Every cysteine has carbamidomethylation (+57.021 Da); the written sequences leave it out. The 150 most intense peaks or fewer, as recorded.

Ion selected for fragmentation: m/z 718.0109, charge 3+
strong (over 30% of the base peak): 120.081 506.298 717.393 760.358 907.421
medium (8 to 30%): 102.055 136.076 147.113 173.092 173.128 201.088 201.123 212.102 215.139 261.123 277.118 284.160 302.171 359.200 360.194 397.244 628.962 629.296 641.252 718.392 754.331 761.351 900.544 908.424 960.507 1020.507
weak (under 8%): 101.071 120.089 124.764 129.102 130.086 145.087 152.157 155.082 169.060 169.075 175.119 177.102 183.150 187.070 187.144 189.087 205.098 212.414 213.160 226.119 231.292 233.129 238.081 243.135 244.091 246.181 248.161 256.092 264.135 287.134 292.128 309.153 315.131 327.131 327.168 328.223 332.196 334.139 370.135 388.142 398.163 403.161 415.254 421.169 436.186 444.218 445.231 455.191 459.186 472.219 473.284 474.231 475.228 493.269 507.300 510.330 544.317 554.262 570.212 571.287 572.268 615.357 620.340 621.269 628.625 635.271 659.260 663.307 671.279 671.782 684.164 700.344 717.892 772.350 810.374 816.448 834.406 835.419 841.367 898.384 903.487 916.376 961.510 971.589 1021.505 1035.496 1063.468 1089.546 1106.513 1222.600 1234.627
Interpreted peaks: y1 +K at 147.113, y2 +V at 246.181, y4 +PY at 506.298, y5 +N at 620.340, y6(2+) +P at 359.200, y7 +V at 816.448, y8 +S at 903.487, y9 +G at 960.507, y10 +E at 1089.546, b2 +AE at 201.088, b4 +GG at 315.131, b8 at 659.260, b9 +I at 772.350, b12 +SGF at 1063.468, y1-18 at 129.102, y1-17 at 130.086, b5-18 at 398.163, b6-18 at 455.191, b7-18 at 570.212, b8-18 at 641.252, b9-18 at 754.331, b10-18 at 841.367, b11-18 at 898.384, a2 at 173.092, a4 at 287.134, EGG internal at 244.091, SVP internal at 284.160, SGF internal at 292.128, PNP internal at 309.153, GFE internal at 334.139, PYV internal at 360.194, SGFE internal at 421.169, PNPY internal at 472.219, NPYV internal at 474.231, PNPYV internal at 571.287, Imm-E at 102.055, Imm-F at 120.081, Imm-Y at 136.076, y4+i at 507.300, y9+i at 961.510
Interpretation: AEGGTGDAISGFEGSVPNPYVK (99%)
Modifications: none
Chemical formula: C94H142N24O34
Theoretical neutral mass: 2151.0120 Da
Error: -0.5 ppm
Matched intensity: 37%
Backbone bonds with an ion: 13 of 21
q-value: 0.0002
From protein: 6-phospho-beta-glucosidase BglA (bglA, Q46829)
Position in protein: 324-345
Measured neutral mass: 2151.011 Da
Order not shown by the fragments: A1-E2, T5-A8, S10-F12, P19-Y20

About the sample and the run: The study covers Escherichia coli and Bacillus subtilis subsp. subtilis 6051-HGW. Recorded for this sample: strain: K12; material: cells; medium: M9 minimal medium with glucose; treatment: glucose-2-13C labeling; dose: 0% 13C2 glucose (natural abundance). Digestion of the proteins employed trypsin. Instrument: Q Exactive Plus (fragmentation by HCD).